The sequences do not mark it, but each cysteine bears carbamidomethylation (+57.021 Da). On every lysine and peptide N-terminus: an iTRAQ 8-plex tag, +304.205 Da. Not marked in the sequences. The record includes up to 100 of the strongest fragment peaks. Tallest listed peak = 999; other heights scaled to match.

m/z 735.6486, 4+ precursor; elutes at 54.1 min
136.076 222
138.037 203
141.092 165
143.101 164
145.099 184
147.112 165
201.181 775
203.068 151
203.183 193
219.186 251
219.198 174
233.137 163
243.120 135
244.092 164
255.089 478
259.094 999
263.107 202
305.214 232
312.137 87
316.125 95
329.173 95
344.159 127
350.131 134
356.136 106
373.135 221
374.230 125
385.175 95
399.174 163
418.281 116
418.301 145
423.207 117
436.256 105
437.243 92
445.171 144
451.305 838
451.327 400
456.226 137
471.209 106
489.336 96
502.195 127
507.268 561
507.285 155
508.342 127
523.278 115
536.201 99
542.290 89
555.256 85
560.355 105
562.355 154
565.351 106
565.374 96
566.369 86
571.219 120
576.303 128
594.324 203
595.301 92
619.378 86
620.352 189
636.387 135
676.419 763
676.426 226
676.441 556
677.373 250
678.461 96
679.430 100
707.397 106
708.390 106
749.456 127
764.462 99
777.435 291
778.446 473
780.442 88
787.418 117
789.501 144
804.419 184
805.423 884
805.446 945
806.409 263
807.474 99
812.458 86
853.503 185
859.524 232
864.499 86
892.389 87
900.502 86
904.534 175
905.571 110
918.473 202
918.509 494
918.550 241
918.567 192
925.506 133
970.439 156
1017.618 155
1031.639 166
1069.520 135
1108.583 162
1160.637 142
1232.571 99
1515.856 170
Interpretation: SDLGGAIIEGADFSDAVLDLPQK (prob. 99%)
Mass error: -3.3 ppm
From protein: Thylakoid lumenal protein (Ahy_A05g025837, A0A444Z8Z4)
Protein positions: 176-198
Organism: Arachis hypogaea
Measured neutral mass: 2938.565 Da
Explained peaks:
| m/z | ion |
|---|---|
| 676.43 | y3 |
| 789.50 | y4 |
| 904.53 | y5 |
| 1017.62 | y6 |
| 507.27 | b2 |
| 620.35 | b3 |
| 677.37 | b4 |
| 805.42 | b6 |
| 918.51 | b7 |
| 1160.64 | b9 |
| 787.42 | b6-18 |
| 900.50 | b7-18 |
| 777.44 | a6 |

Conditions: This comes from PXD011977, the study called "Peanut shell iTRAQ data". The sample material stems from Arachis hypogaea. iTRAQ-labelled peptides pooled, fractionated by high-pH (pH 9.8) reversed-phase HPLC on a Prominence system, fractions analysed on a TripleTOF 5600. Sample details: run type: fraction series; material: shell; extract: high-pH reversed-phase peptide fraction; itraq channels: mixed treatment conditions. Enzyme: trypsin. Acquisition was done on TripleTOF 5600.